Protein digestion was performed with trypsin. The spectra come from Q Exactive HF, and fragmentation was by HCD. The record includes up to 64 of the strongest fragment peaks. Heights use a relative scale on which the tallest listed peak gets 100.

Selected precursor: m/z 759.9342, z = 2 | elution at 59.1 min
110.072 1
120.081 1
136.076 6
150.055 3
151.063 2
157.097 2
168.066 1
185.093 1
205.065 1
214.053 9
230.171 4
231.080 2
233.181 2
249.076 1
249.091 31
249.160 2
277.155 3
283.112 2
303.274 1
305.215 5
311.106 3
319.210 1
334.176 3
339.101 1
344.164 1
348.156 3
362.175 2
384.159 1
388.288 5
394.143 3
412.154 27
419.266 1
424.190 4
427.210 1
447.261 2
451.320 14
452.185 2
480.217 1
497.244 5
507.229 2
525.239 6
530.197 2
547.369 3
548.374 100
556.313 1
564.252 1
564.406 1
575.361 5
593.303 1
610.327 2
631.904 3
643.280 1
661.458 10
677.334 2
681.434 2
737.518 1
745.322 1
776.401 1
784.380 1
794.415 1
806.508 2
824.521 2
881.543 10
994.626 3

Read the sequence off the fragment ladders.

Neutral precursor mass: 1517.854 Da, from m/z 759.9342 at charge 2+.

y ladder from the C-terminus, baseline water + proton = 19.018:
y1 451.320: +432.302 = K(+304.21)
y2 548.374: +97.054 = P
y3 661.458: +113.084 = L/I
y4 824.521: +163.063 = Y
y5 881.543: +57.022 = G
y6 994.626: +113.083 = L/I
Going from the last y ion to the whole peptide (MH+): 524.24 = a gap that this step does not resolve

From the N-terminus, the b series, with one proton (1.007) as its origin:
b2 249.091: +248.084 = a gap that fits M(+15.99) + T (order open)
b3 412.154: +163.063 = Y
b4 525.239: +113.085 = L/I

From these steps alone: [gap 248.084]YLLGYLPK(+304.21). Each L may be isoleucine.

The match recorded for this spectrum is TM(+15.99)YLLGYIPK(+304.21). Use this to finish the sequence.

248.084: TM(+15.99), 248.083 by calculation
The whole peptide comes to 1517.849 Da, against 1517.854 measured.

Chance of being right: 99%
Peak assignments: 548.374 y2, 249.091 b2, 412.154 b3, 451.320 y1, 881.543 y5, 661.458 y3, 525.239 b4, 136.076 immonium Y, 305.215 whole tag, 497.244 a4, 424.190 int M(+15.99)YL, 334.176 int LGY, 394.143 b3-H2O, 311.106 int M(+15.99)Y, 277.155 int YL, 348.156 b3-CH4SO, 994.626 y6, 824.521 y4, 249.160 int YL-CO, 507.229 b4-H2O, 677.334 b6-H2O, 231.080 b2-H2O, 283.112 int M(+15.99)Y-CO, 447.261 int YLLG, 806.508 y4-H2O, 384.159 a3, 794.415 b7-CH4SO, 185.093 b2-CH4SO